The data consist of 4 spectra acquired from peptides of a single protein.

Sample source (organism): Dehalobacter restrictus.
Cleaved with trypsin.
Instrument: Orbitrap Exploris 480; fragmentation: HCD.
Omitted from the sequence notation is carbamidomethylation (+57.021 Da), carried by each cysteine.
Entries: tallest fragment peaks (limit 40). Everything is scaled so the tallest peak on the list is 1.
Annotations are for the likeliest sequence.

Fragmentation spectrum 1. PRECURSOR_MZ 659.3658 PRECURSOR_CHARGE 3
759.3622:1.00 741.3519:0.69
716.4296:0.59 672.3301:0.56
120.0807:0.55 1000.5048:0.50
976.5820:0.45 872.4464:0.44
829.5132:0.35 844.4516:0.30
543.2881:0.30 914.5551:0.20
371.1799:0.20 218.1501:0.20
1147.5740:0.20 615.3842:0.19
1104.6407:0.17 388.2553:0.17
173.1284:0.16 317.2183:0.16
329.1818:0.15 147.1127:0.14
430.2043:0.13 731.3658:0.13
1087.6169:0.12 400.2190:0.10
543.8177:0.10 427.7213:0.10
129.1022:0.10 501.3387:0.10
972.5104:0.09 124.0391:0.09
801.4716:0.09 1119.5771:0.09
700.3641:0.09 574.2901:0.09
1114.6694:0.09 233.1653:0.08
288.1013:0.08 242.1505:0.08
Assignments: 147.1127: y1; 218.1501: y2; 317.2183: y3; 388.2553: y4; 501.3387: y5; 615.3842: y6; 716.4296: y7; 829.5132: y8; 976.5820: y9; 1104.6407: y10; 430.2043: b4; 543.2881: b5; 672.3301: b6; 759.3622: b7; 872.4464: b8; 1000.5048: b9; 1147.5740: b10; 574.2901: b10^2; 129.1022: y1-18; 1087.6169: y10-17; 543.8177: y10-18^2; 741.3519: b7-18; 371.1799: b7-18^2; 427.7213: b8-18^2; 731.3658: a7; 844.4516: a8; 972.5104: a9; 1119.5771: a10; 242.1505: IQ internal; 329.1818: SIQ internal; 400.2190: TNLA internal; 120.0807: imm. F
Rank 1: RGDTLESIQFLTNLAVAK (confidence 99%)

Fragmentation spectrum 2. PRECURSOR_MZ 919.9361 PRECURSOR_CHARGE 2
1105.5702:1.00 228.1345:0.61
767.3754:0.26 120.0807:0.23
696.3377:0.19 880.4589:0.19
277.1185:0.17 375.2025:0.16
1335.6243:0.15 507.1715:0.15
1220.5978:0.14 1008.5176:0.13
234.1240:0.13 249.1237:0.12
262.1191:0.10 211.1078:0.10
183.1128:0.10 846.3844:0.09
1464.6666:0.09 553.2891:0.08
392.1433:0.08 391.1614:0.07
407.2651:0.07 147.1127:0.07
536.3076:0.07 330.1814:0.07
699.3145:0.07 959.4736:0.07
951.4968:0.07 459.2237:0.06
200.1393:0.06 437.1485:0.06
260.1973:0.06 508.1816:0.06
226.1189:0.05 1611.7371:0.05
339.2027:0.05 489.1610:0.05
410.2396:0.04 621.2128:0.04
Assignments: 147.1127: y1; 260.1973: y2; 407.2651: y3; 536.3076: y4; 696.3377: y5; 767.3754: y6; 880.4589: y7; 951.4968: y8; 1008.5176: y9; 1105.5702: y10; 553.2891: y10^2; 1220.5978: y11; 1335.6243: y12; 1464.6666: y13; 1611.7371: y14; 228.1345: b2; 375.2025: b3; 211.1078: b2-17; 200.1393: a2; 226.1189: PGA internal; 234.1240: NF-28 internal; 249.1237: FE-28 internal; 262.1191: NF internal; 277.1185: FE internal; 339.2027: PGAL internal; 391.1614: NFE internal; 392.1433: FED internal; 410.2396: PGALA internal; 437.1485: CEF internal; 507.1715: FEDD internal; 120.0807: imm. F
Rank 1: INFEDDPGALACEFLK (confidence 99%)

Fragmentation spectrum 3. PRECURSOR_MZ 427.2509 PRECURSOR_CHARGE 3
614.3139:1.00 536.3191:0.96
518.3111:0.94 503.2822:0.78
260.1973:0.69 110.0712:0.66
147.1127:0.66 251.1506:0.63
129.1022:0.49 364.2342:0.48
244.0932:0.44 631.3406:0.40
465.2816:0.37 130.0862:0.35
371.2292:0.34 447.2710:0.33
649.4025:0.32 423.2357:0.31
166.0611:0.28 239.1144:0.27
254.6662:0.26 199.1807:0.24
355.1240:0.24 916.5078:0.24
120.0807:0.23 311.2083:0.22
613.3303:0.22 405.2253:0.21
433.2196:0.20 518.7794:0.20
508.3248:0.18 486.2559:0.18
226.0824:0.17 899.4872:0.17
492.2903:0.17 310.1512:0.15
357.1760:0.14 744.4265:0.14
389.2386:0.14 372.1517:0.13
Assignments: 147.1127: y1; 260.1973: y2; 389.2386: y3; 503.2822: y4; 631.3406: y5; 744.4265: y6; 916.5078: y8; 364.2342: b3; 465.2816: b4; 536.3191: b5; 649.4025: b6; 129.1022: y1-18; 130.0862: y1-17; 371.2292: y3-18; 486.2559: y4-17; 613.3303: y5-18; 614.3139: y5-17; 899.4872: y8-17; 518.7794: y9-17^2; 447.2710: b4-18; 518.3111: b5-18; 199.1807: a2; 508.3248: a5; 226.0824: NE-18 internal; 239.1144: HT internal; 244.0932: NE internal; 251.1506: IH internal; 310.1512: HTA internal; 357.1760: NEL internal; 372.1517: QNE internal; 423.2357: IHTA internal; 110.0712: imm. H
Rank 1: IIHTALQNELK (confidence 98%)

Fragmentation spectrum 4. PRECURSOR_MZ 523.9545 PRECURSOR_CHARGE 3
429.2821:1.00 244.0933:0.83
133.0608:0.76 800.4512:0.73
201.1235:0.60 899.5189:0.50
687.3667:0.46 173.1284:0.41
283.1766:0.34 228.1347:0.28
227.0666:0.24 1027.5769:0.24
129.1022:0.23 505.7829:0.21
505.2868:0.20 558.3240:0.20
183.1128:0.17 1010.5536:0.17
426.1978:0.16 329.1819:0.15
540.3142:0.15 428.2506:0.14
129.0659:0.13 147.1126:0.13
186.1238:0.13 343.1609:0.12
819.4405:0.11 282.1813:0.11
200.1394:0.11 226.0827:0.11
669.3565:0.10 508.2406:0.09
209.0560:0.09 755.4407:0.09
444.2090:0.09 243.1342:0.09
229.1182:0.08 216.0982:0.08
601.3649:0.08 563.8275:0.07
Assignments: 147.1126: y1; 429.2821: y4; 558.3240: y5; 687.3667: y6; 800.4512: y7; 899.5189: y8; 1027.5769: y9; 563.8275: y10^2; 244.0933: b2; 343.1609: b3; 444.2090: b4; 129.1022: y1-18; 540.3142: y5-18; 669.3565: y6-18; 1010.5536: y9-17; 505.2868: y9-18^2; 505.7829: y9-17^2; 226.0827: b2-18; 227.0666: b2-17; 426.1978: b4-18; 216.0982: a2; 173.1284: VT-28 internal; 183.1128: VT-18 internal; 186.1238: GK internal; 200.1394: QV-28 internal; 201.1235: VT internal; 228.1347: QV internal; 243.1342: LE internal; 283.1766: PGK internal; 329.1819: QVT internal; 428.2506: QVTV internal
Rank 1: DQVTVQVLEEPGKK (confidence 99%)

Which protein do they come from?
RNA-binding protein KhpB (khpB, A0A857DMK8).

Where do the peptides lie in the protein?
DQVTVQVLEEPGKK (27-40), INFEDDPGALACEFLK (55-70), RGDTLESIQFLTNLAVAK (107-124), IIHTALQNELK (177-187).

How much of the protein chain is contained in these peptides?
59 of its 213 residues (28%).